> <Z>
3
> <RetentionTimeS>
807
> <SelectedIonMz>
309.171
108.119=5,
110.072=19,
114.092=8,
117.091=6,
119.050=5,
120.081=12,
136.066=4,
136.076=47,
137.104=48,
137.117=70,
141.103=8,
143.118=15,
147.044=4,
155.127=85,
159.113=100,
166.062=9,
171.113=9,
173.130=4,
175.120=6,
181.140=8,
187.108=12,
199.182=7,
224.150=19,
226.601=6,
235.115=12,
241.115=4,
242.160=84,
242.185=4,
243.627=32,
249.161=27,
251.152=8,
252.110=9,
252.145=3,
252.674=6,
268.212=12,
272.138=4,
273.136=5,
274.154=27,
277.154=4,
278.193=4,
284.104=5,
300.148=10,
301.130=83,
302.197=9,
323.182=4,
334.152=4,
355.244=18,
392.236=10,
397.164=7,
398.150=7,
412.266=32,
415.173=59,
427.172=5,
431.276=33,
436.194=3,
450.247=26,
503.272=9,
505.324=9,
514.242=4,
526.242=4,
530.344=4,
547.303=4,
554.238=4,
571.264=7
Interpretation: YHNVGLSK[+8.0142] (near certain, 99%)
PTMs: a heavy SILAC label on K8
Chemical formula: C35[13C]6H64N10[15N]2O12
Monoisotopic mass: 924.4909 Da
Explained intensity: 52%
Species: Homo sapiens
Measured neutral mass: 924.491 Da
Residues the ladder does not order: Y1-H2
Marked peaks: imm. H = 110.072, imm. Y = 136.076, y_1-H2O = 137.117, int. GL-CO = 143.118, y_1 = 155.127, int. GL = 171.113, y_2-H2O = 224.150, y_2 = 242.160, int. HN = 252.110, a_2 = 273.136, b_2 = 301.130, y_3 = 355.244, b_3-H2O = 397.164, b_3-NH3 = 398.150, y_4 = 412.266, b_3 = 415.173, b_4 = 514.242, b_5-NH3 = 554.238, b_5 = 571.264

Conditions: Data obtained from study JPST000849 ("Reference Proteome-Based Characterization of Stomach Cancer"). Sample organism: Homo sapiens. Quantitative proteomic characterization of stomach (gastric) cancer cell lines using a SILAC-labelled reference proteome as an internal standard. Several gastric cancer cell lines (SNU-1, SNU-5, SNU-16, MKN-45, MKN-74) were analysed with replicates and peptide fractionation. Gastric cancer cell lysates mixed with a heavy SILAC-labelled reference proteome, digested, peptides fractionated, and fractions analysed by LC-MS/MS on a Q Exactive. Recorded for this sample: strain: MKN-74; material: cells; health: stomach cancer; fraction: fraction 7. The protein sample was treated with trypsin for digestion. Fragment spectra were generated by HCD and measured on Q Exactive.